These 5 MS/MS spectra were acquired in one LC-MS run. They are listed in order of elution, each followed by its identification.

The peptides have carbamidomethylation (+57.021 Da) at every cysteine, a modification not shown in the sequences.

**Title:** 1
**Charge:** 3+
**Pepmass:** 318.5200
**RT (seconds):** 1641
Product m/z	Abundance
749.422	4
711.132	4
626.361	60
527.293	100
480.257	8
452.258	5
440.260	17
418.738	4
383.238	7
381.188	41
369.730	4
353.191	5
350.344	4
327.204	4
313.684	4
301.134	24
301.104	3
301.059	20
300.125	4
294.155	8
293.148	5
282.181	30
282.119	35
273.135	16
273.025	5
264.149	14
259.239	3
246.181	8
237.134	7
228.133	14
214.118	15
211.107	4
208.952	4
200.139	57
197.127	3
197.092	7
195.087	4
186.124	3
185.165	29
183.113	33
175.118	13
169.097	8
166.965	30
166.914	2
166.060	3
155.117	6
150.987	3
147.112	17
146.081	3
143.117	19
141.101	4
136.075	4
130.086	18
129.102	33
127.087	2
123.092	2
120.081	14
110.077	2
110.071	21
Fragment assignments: {"y1 +K": 147.112, "y2 +V": 246.181, "y3 +H": 383.238, "y4 +G": 440.260, "y5 +S": 527.293, "y5++": 264.149, "y6 +V": 626.361, "y6++": 313.684, "b2 +VN": 214.118, "b3 +L": 327.204, "y1-H2O": 129.102, "y1-NH3": 130.086, "y8-NH3++": 418.738, "b2-NH3": 197.092, "a2": 186.124, "int(SGH)": 282.119, "int(GHV)": 294.155, "int(VSGH)": 381.188, "immonium H": 110.071}
Leading candidate: VNLVSGHVK via the M+1 peak, 90%
Observed mass: 952.538 Da (M+1 peak)

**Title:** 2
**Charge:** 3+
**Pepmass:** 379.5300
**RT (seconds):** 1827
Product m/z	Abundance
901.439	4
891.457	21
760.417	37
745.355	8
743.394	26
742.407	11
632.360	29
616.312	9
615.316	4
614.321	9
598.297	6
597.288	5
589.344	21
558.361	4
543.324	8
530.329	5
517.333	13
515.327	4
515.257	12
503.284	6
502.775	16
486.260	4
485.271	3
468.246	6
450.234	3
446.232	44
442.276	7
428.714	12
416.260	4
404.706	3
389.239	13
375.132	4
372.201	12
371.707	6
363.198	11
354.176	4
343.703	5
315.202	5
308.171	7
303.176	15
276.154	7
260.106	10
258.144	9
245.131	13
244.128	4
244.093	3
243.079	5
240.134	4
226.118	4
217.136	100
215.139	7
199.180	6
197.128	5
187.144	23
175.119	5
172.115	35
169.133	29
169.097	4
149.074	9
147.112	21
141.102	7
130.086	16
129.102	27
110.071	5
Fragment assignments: {"y1 +K": 147.112, "y2 +E": 276.154, "y3 +L": 389.239, "y4 +K": 517.333, "y5 +D": 632.360, "y6 +Q": 760.417, "y7 +M": 891.457, "y7++": 446.232, "y8++ +I": 502.775, "b2 +MI": 245.131, "y1-H2O": 129.102, "y1-NH3": 130.086, "y2-H2O": 258.144, "y5-NH3++": 308.171, "y6-H2O": 742.407, "y6-NH3": 743.394, "y6-H2O++": 371.707, "y6-NH3++": 372.201, "a2": 217.136, "int(QD)": 244.093, "int(DK)": 244.128, "int(MQ)": 260.106, "int(MQD)": 375.132, "int(QDKL)": 485.271}
Leading candidate: MIMQDKLEK via the M+1 peak, 90%
Observed mass: 1135.568 Da (M+1 peak)

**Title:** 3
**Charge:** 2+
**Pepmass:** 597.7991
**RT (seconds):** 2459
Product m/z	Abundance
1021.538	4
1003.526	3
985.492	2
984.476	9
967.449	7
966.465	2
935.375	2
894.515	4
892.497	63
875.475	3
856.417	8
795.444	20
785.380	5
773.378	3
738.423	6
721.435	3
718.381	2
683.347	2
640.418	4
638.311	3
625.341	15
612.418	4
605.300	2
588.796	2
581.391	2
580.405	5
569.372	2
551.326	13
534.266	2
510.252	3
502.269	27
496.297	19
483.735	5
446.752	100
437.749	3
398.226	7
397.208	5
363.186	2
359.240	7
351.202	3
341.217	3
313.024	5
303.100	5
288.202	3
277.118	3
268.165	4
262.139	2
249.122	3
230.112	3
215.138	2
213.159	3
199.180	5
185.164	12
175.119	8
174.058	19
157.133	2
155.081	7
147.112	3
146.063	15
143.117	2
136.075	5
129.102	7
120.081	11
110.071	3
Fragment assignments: {"y1 +R": 175.119, "y2 +L": 288.202, "y3 +A": 359.240, "y4 +H": 496.297, "y5 +E": 625.341, "y6 +L": 738.423, "y7 +G": 795.444, "y7++": 398.226, "y8 +P": 892.497, "y8++": 446.752, "y9 +E": 1021.538, "b1 +(+42.01)-M": 174.058, "b2 +E": 303.100, "y8-NH3": 875.475, "y8-H2O++": 437.749, "y9-H2O": 1003.526, "y9-H2O++": 502.269, "a1": 146.063, "prec-H2O++": 588.796, "int(PG)": 155.081, "int(PGL)": 268.165, "int(EPGL)": 397.208, "int(PGLEH)": 534.266, "int(PGLEHA)": 605.300, "immonium H": 110.071}
Leading candidate: (+42.01)-MEPGLEHALR, 99%
Observed mass: 1193.584 Da

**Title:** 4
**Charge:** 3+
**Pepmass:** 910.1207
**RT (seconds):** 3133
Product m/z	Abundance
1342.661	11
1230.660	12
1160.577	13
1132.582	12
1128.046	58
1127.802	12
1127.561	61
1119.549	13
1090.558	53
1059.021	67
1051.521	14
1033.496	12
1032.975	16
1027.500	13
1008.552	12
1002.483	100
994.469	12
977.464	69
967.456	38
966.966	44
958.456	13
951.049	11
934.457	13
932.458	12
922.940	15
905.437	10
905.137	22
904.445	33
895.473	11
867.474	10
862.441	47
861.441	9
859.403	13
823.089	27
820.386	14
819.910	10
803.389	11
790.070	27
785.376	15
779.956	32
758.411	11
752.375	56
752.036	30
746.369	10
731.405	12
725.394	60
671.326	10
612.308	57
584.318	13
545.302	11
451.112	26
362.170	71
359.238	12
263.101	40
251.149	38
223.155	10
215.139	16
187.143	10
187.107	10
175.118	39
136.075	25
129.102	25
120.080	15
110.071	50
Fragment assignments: {"y1 +R": 175.118, "y3 +AL": 359.238, "y5 +GE": 545.302, "y7 +SV": 731.405, "y8 +M": 862.441, "y9 +D": 977.464, "y10 +L": 1090.558, "y12++ +NH": 671.326, "y14++ +TY": 803.389, "y17++ +AQQ": 966.966, "y18++ +A": 1002.483, "y19++ +L": 1059.021, "y20++ +H": 1127.561, "b2 +FD": 263.101, "b3 +V": 362.170, "b5 +IH": 612.308, "b6 +L": 725.394, "b8 +AA": 867.474, "b14++": 819.910, "y16-NH3++": 922.940, "y17-NH3++": 958.456, "a5": 584.318, "prec-NH3+++": 904.445, "int(SV)": 187.107, "int(IH-CO)": 223.155, "int(IH)": 251.149, "immonium H": 110.071, "immonium F": 120.080, "immonium Y": 136.075}
Leading candidate: FDVIHLAAQQTYNHLDMSVGEALR, 99%
Observed mass: 2727.340 Da

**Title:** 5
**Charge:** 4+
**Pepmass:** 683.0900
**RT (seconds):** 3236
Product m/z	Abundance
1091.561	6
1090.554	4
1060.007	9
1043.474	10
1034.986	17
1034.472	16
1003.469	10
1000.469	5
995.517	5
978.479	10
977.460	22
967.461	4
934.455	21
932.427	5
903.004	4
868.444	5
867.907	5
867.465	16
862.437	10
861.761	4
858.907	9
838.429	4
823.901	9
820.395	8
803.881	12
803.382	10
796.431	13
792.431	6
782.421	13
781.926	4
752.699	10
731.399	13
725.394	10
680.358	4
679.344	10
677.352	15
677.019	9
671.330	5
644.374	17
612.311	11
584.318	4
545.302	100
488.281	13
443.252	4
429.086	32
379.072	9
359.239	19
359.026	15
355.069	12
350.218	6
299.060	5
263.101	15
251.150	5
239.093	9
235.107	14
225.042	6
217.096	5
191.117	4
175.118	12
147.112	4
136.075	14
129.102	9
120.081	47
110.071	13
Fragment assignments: {"y1 +R": 175.118, "y3 +AL": 359.239, "y4 +E": 488.281, "y5 +G": 545.302, "y6 +V": 644.374, "y7 +S": 731.399, "y8 +M": 862.437, "y9 +D": 977.460, "y10 +L": 1090.554, "y12++ +NH": 671.330, "y14++ +TY": 803.382, "y15++ +Q(+0.98)": 867.907, "y17++ +AQ": 967.461, "b2 +FD": 263.101, "b5 +VIH": 612.311, "b6 +L": 725.394, "b7 +A": 796.431, "b8 +A": 867.465, "b9 +Q": 995.517, "b14++": 820.395, "b16++ +LD": 934.455, "b18++ +MS": 1043.474, "y15-H2O++": 858.907, "b18-H2O++": 1034.472, "b18-NH3++": 1034.986, "a2": 235.107, "a5": 584.318, "int(IH)": 251.150, "int(VIH)": 350.218, "immonium H": 110.071, "immonium F": 120.081, "immonium Y": 136.075, "y14++ M+1": 803.881}
Leading candidate: FDVIHLAAQQ(+0.98)TYNHLDMSVGEALR, 85%; alternatively FDVIHLAAQQTYN(+0.98)HLDMSVGEALR, 10%
Observed mass: 2728.331 Da

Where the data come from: The sample material stems from Homo sapiens. Proteins were proteolysed with trypsin. Fragmentation was done with HCD.